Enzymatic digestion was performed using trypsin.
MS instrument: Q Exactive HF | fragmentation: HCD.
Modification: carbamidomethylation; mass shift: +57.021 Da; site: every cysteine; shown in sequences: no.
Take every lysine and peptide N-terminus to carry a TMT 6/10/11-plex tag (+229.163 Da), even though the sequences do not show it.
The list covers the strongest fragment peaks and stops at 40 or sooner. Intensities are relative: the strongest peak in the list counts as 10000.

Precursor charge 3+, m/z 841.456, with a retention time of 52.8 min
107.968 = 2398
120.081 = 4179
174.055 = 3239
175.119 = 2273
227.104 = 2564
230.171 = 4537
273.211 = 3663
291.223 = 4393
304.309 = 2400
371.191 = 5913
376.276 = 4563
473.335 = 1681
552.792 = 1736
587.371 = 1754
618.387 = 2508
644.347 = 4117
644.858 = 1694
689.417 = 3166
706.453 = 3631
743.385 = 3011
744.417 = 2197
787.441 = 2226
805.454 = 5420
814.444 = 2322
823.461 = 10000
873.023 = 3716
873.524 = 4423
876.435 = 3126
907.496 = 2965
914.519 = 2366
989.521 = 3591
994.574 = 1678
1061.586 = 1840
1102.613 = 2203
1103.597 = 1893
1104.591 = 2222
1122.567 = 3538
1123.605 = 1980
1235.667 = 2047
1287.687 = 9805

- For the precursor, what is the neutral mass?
  By the relation M = (m/z − 1.00728) × 3, M is 2521.346 Da.

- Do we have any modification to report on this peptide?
  Yes, record dioxidation on W5.

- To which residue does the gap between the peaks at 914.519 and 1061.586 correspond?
  The interval measures 147.067 and matches phenylalanine (F), residue mass 147.068.

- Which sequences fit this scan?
  FIQAW[+31.9898]QSLPEFGITHFIAR (very likely, 90%)

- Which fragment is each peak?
  120.08 → Imm-F
175.12 → y1
230.17 → tag ion
618.39 → b3
644.35 → y11++
689.42 → b4
744.42 → y6
907.50 → b5
914.52 → y8
1061.59 → y9
1122.57 → b7
1235.67 → b8
1287.69 → y11

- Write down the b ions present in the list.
  b3, b4, b5, b7 and b8.

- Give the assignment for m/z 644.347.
  The peak at m/z 644.347 belongs to y11++, i.e. the last 11 residues (PEFGITHFIAR), charge 2+.

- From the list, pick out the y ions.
  y1, y6, y8, y9 and y11.

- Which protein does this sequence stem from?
  FERM domain containing kindlin 2 (Fermt2, A0A8I6G699), residues 805 to 823 (not unique: other genes encoding it, 1).